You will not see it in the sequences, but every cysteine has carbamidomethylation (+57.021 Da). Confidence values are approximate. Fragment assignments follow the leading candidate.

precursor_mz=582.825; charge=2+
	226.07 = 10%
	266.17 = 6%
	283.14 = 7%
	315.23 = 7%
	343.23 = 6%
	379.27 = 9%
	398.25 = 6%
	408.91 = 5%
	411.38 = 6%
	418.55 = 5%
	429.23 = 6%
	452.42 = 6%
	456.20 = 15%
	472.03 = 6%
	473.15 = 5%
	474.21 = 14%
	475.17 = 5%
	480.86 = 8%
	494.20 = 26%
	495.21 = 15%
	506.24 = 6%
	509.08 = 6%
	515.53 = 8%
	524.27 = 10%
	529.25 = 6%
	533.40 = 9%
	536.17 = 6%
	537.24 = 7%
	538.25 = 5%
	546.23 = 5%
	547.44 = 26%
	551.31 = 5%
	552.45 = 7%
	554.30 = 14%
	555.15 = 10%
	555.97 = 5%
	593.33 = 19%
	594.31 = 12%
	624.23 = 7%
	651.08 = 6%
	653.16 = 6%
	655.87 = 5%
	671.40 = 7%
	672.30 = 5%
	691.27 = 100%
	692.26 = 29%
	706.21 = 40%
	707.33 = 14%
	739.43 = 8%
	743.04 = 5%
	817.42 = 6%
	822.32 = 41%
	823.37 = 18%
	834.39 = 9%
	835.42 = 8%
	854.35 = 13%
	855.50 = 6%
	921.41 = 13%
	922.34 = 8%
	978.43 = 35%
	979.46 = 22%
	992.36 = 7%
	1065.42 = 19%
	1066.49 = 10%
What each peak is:
706.21: y6
978.43: y9
494.20: y4
979.46: y9 isotope
593.33: y5
1065.42: y10
707.33: y6 isotope
921.41: y8
524.27: y10-18^2+
226.07: b3-18
1066.49: y10 isotope
834.39: y7
533.40: y10^2+
379.27: y3
480.86: y9-18^2+
922.34: y8 isotope
671.40: b7
266.17: y2
817.42: y7-17
Top hit: VSGSQIVDIDK[Label:2H(4)]
How sure: 0.99
Modified residues: a SILAC label on K11 | Formula: C49H81[2H]4N13O19 | Calculated monoisotopic mass: 1163.6336 Da | Share of listed intensity explained: 36% | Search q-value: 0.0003 | From protein: Gamma-aminobutyric acid receptor-associated protein-like 2 (GABARAPL2, P60520) | Species: Homo sapiens | Observed mass: 1163.635 Da | Order not fixed by the main ion series: D10-K11

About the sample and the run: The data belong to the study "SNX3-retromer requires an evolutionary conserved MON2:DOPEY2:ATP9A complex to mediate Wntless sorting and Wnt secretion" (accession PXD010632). Species: Homo sapiens. The sample: strain: RPE-1; material: cell lysate; extract: GFP nanotrap immunoprecipitation; silac channels: GFP (light), GFP-SNX3 (medium), GFP-SNX12 (heavy). Proteins were digested with trypsin. Note that the data were acquired on LTQ Orbitrap Velos with CID fragmentation. The fragment scans are low resolution (about ±0.5 m/z).